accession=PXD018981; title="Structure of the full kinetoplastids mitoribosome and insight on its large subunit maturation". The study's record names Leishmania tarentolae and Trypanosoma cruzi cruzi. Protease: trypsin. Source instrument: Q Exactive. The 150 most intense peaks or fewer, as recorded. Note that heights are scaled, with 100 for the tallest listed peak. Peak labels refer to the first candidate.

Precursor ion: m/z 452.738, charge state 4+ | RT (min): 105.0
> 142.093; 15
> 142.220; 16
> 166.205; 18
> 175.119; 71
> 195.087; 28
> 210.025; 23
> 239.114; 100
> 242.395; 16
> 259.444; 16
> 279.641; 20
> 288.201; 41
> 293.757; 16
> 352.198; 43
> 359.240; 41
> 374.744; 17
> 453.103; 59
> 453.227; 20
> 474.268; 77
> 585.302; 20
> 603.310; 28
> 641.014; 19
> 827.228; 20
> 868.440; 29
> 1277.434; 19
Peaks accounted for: 175.12 y1; 239.11 b2; 288.20 y2; 352.20 b3; 359.24 y3; 474.27 y4; 585.30 y5-H2O; 603.31 y5
Interpretation: THLSGPLRDEVEDALR (0.90)
Share of listed intensity explained: 55%
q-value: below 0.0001
Source protein: Pentacotripeptide-repeat region of PRORP domain-containing protein (LtaPh_2904451, A0A640KL19)
Position in protein: 354-369
Observed mass: 1806.923 Da
Residues the ladder does not order: T1-H2, S4-V11